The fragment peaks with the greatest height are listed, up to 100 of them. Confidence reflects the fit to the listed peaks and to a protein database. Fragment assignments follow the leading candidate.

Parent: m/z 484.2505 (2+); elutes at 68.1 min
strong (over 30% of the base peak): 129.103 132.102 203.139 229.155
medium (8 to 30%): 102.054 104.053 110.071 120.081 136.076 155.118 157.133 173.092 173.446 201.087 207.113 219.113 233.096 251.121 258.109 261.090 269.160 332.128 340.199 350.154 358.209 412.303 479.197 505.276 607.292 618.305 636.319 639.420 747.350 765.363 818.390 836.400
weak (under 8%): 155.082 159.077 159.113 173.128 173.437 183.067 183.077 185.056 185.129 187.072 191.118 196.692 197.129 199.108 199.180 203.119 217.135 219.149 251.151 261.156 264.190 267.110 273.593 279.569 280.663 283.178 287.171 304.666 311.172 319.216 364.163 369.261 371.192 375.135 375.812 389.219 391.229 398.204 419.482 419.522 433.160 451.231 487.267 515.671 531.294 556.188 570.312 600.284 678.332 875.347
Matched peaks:
132.102: y1
203.139: y2
159.077: b2
287.171: b3
358.209: b4
505.276: b5
636.319: b6
765.363: b7
836.400: b8
185.129: y2-H2O
269.160: b3-H2O
340.199: b4-H2O
487.267: b5-H2O
618.305: b6-H2O
747.350: b7-H2O
818.390: b8-H2O
332.128: MEA internal
350.154: AFM internal
479.197: AFME internal
102.054: immonium E
104.053: immonium M
120.081: immonium F
First choice: GTKAFMEAL (prob. 99%)
Modified residues: none | Elemental formula: C43H70N10O13S | Mass error: +2.1 ppm | Intensity explained: 46% | Backbone bonds with an ion: 7 of 8 | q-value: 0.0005 | Observed mass: 966.486 Da

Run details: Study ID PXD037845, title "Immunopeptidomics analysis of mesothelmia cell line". The biological material was derived from Homo sapiens. The spectra come from peptides that were not subjected to protease digestion. Spectra were acquired on Orbitrap Fusion.